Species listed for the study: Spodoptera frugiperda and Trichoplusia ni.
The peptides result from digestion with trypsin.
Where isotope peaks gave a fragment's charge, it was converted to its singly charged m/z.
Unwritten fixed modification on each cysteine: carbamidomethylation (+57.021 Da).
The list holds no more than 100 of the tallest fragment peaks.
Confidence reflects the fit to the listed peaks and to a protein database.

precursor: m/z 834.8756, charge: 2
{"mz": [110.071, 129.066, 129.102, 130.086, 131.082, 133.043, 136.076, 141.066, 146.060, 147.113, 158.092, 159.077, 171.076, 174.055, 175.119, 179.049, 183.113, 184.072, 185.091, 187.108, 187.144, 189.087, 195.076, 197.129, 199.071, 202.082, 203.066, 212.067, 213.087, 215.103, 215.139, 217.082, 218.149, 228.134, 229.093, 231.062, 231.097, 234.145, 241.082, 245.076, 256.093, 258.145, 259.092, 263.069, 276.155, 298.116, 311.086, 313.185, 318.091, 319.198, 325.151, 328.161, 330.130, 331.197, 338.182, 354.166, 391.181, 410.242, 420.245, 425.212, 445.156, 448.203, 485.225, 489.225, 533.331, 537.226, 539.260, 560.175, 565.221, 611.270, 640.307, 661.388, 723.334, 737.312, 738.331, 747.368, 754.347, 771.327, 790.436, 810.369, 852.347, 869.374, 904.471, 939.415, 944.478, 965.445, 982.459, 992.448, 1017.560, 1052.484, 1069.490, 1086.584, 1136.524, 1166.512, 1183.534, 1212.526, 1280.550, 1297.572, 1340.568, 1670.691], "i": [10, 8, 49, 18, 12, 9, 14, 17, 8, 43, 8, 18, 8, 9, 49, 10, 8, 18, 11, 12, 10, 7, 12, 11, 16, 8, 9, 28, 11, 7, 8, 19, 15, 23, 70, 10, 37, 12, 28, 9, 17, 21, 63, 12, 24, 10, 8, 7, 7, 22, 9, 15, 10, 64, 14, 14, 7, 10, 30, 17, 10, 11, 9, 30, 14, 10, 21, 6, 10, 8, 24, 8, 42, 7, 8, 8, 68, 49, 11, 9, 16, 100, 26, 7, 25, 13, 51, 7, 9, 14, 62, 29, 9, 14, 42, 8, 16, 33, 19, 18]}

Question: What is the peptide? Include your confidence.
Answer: EELNNSIN[+0.9840]NTNSYR
P(correct): 0.98

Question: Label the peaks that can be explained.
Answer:
869.374 y7
754.347 y6
259.092 b2
1069.490 y9
982.459 y8
175.119 y1
1183.534 y10
231.097 a2
1297.572 y11
241.082 b2-H2O
640.307 y5
539.260 y4
425.212 y3
852.347 y7-NH3
1280.550 y11-NH3
354.166 b3-H2O
1166.512 y10-NH3
136.076 imm. Y
338.182 y2
158.092 y1-NH3

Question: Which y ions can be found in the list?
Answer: y1, y2, y3, y4, y5, y6, y7, y8, y9, y10 and y11.

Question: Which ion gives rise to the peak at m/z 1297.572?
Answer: m/z 1297.572 corresponds to y11, i.e. the last 11 residues (NNSINNTNSYR), charge 1+.

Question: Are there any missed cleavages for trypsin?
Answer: No site was missed.